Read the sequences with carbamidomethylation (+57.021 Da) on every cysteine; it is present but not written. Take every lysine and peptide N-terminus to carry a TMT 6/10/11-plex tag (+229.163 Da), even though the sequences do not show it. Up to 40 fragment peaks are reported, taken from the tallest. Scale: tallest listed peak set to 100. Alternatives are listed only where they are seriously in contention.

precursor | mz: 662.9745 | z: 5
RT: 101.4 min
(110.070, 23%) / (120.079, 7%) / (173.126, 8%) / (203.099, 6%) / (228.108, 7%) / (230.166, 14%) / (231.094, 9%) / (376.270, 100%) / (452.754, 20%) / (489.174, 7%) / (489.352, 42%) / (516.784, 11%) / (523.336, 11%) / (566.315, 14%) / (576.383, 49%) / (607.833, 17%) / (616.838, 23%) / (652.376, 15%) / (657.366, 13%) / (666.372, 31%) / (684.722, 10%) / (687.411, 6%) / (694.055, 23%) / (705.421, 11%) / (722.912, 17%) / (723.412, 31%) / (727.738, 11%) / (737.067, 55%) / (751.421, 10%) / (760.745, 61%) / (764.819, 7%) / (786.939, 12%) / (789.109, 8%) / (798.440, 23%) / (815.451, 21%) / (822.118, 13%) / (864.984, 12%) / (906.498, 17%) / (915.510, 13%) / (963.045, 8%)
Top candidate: SKDDQVTVIGAGVTLHEALAAAESLK, very high
Molecular formula: C137[13C]12H251N34[15N]3O46
Calculated monoisotopic mass: 3309.8753 Da
Mass error: -11.8 ppm
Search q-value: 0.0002
Taxon: Mus musculus
Assigned peaks: 110.070: imm H | 230.166: intact tag | 376.270: y1+ | 452.754: b4++ | 489.352: y2+ | 516.784: b5++ | 566.315: b6++ | 576.383: y3+ | 607.833: b7-H2O++ | 616.838: b7++ | 657.366: b8-H2O++ | 666.372: b8++ | 687.411: y4-H2O+ | 694.055: b16+++ | 705.421: y4+ | 722.912: b9++ | 737.067: b17+++ | 751.421: b10++ | 760.745: b18+++ | 786.939: b11++ | 798.440: b19+++ | 815.451: b12++ | 822.118: b20+++ | 864.984: b13++ | 906.498: b14-H2O++ | 915.510: b14++ | 963.045: b15-H2O++

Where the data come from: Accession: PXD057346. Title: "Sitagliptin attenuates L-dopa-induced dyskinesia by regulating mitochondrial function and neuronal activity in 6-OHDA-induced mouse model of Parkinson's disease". The origin of the sample is Mus musculus. The digesting enzyme was trypsin. Note that the data were acquired on Orbitrap Exploris 240 with HCD fragmentation.